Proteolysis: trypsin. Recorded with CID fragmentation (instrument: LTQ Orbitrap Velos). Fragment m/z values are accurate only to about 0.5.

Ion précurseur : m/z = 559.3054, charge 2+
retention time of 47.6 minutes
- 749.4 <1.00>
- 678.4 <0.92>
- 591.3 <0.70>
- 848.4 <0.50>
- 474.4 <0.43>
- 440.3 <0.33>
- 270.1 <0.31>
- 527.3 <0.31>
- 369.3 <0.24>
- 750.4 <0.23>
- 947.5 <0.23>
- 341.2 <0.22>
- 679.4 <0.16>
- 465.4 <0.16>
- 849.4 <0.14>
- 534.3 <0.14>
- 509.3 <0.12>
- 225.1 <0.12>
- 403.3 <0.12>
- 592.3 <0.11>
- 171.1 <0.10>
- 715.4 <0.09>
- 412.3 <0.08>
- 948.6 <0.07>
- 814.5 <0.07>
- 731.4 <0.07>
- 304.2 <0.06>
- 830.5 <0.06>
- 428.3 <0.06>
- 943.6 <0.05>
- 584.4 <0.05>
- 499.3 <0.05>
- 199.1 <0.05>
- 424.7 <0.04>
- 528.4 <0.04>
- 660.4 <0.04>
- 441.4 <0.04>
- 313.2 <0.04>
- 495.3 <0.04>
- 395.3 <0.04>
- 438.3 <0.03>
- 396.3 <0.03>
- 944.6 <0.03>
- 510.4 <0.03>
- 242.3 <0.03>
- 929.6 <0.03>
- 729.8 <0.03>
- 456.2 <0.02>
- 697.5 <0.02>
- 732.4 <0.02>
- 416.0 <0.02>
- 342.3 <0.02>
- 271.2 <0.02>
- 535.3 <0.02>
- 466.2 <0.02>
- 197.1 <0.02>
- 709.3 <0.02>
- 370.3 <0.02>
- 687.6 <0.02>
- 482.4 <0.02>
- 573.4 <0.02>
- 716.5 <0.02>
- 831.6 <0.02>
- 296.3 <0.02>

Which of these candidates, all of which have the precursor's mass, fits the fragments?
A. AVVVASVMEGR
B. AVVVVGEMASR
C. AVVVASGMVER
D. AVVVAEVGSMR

C, that is, AVVVASGMVER.

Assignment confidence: high, 99%
Annotated peaks: b2 = 171.1, a3 = 242.3, b3 = 270.1, y2 = 304.2, a4 = 341.2, b4 = 369.3, b4 iso1 = 370.3, y3 = 403.3, a5 = 412.3, b5 = 440.3, b5 iso1 = 441.4, y9-H2O^2 = 465.4, y9^2 = 474.4, b6-H2O = 509.3, b6-H2O iso1 = 510.4, b6 = 527.3, b6 iso1 = 528.4, y4 = 534.3, y4 iso1 = 535.3, y5-H2O = 573.4, b7 = 584.4, y5 = 591.3, y5 iso1 = 592.3, y6-H2O = 660.4, y6 = 678.4, y6 iso1 = 679.4, b8 = 715.4, b8 iso1 = 716.5, y7-H2O = 731.4, y7 = 749.4, y7 iso1 = 750.4, b9 = 814.5, y8-H2O = 830.5, y8-H2O iso1 = 831.6, y8 = 848.4, y8 iso1 = 849.4, b10 = 943.6, b10 iso1 = 944.6, y9 = 947.5, y9 iso1 = 948.6